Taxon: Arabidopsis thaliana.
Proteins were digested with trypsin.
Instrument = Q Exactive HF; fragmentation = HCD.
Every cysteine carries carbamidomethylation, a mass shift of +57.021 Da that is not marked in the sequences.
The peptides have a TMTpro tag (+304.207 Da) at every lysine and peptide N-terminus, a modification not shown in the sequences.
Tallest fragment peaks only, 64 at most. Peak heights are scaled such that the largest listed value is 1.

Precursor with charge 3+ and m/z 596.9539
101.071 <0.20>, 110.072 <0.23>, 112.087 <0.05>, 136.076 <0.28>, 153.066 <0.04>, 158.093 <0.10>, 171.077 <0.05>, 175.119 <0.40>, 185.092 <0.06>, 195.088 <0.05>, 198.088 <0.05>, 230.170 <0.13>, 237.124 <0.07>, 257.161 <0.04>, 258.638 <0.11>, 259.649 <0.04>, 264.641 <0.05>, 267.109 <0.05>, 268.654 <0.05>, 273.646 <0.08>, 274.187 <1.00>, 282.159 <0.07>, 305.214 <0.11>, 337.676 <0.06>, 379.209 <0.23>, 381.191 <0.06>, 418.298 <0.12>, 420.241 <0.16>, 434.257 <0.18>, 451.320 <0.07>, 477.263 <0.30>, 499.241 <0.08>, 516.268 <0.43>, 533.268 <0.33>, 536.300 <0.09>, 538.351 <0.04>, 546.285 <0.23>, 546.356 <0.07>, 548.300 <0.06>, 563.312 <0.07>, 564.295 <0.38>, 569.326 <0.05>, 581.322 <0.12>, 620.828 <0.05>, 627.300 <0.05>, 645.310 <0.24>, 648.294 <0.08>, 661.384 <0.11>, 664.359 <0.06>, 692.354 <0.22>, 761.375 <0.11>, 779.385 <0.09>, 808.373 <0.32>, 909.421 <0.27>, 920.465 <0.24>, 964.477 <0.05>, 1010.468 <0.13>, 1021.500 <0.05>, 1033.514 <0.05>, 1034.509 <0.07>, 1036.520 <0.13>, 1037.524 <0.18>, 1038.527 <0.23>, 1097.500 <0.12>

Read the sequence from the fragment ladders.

A neutral mass of 1787.840 Da follows from the precursor at m/z 596.9539 with charge 3+.

With water plus a proton (19.018) as the starting point, the y ladder from the C-terminus reads:
y1 175.119: +156.101 = R
y3 379.209: +204.090 = maybe F + G; order not shown
y4 516.268: +137.059 = H
y5 645.310: +129.042 = E
y6 808.373: +163.063 = Y
y7 909.421: +101.048 = T
y8 1010.468: +101.047 = T
y9 1097.500: +87.032 = S
Step from the last y ion to MH+: 691.35 = an unread stretch

The b ladder begins at 1.007 (a proton) and is read from the N-terminus:
b1 420.241: +419.234 = D with the terminal +304.21
b2 477.263: +57.022 = G
b3 564.295: +87.032 = S
b4 692.354: +128.059 = Q
b5 779.385: +87.031 = S

The steps fix DGSQSTTYEH[204.090 Da]R, where a mass stands for residues that they leave open.

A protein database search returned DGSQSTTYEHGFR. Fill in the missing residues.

The gap of 204.090 is GF, calculated 204.090.
The whole peptide comes to 1787.840 Da, against 1787.840 measured.

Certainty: 0.99
Assigned peaks:
y4 516.268
y1 175.119
b3 564.295
y6 808.373
b2 477.263
Imm-Y 136.076
y7 909.421
y5 645.310
b3-H2O 546.285
y3 379.209
Imm-H 110.072
b4 692.354
Imm-Q 101.071
b1 420.241
y8 1010.468
y9 1097.500
y4 2+ 258.638
b5-H2O 761.375
whole tag 305.214
y1-NH3 158.093
a3 536.300
b5 779.385
y4-NH3 499.241
a4 664.359
int. HG 195.088
y5-H2O 627.300
Imm-R-NH3 112.087
int. EH 267.109